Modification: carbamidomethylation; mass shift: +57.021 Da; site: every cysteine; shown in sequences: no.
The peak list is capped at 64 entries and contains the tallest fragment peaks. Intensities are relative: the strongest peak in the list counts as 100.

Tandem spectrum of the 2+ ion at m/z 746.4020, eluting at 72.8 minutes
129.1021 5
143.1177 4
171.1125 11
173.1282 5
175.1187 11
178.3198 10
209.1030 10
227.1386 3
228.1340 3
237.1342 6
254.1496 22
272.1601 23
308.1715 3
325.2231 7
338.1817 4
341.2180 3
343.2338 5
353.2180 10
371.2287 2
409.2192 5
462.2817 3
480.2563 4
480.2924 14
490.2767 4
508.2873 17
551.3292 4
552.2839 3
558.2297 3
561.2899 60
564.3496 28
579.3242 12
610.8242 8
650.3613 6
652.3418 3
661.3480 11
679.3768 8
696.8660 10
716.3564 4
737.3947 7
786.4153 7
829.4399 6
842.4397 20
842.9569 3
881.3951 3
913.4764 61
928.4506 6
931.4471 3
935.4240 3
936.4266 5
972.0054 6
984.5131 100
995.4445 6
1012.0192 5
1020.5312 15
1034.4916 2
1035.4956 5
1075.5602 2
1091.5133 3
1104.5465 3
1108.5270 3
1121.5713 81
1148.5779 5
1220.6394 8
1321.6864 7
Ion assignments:
175.1187	y1
564.3496	y4
679.3768	y5
842.4397	y6
913.4764	y7
984.5131	y8
1121.5713	y9
561.2899	y9++
1220.6394	y10
610.8242	y10++
1321.6864	y11
661.3480	y11++
696.8660	y12++
171.1125	b2
272.1601	b3
371.2287	b4
508.2873	b5
579.3242	b6
650.3613	b7
928.4506	b9
1091.5133	b10
1104.5465	y9-NH3
552.2839	y9-H2O++
652.3418	y11-H2O++
254.1496	b3-H2O
353.2180	b4-H2O
490.2767	b5-H2O
143.1177	a2
343.2338	a4
480.2924	a5
551.3292	a6
737.3947	parent-H2O++
209.1030	int(HA)
237.1342	int(VH)
308.1715	int(VHA)
338.1817	int(TVH)
409.2192	int(ATVH)
Top hit: VATVHAAYDYLLR
Chance of being right: 99%
Molecular formula: C69H106N18O19 | Monoisotopic mass: 1490.7882 Da | Precursor mass error: +0.9 ppm | Bonds covered: 11 of 12 | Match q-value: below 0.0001 | Residues whose order the peaks leave open: none

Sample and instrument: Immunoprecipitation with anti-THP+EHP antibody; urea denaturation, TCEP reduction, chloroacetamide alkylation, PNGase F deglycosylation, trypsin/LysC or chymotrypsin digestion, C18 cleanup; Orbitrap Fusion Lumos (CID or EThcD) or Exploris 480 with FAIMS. Experimental condition: organism: Homo sapiens; method: Orbitrap Fusion Lumos, trypsin digest, EThcD. The digestion used trypsin. The spectra were recorded with HCD fragmentation.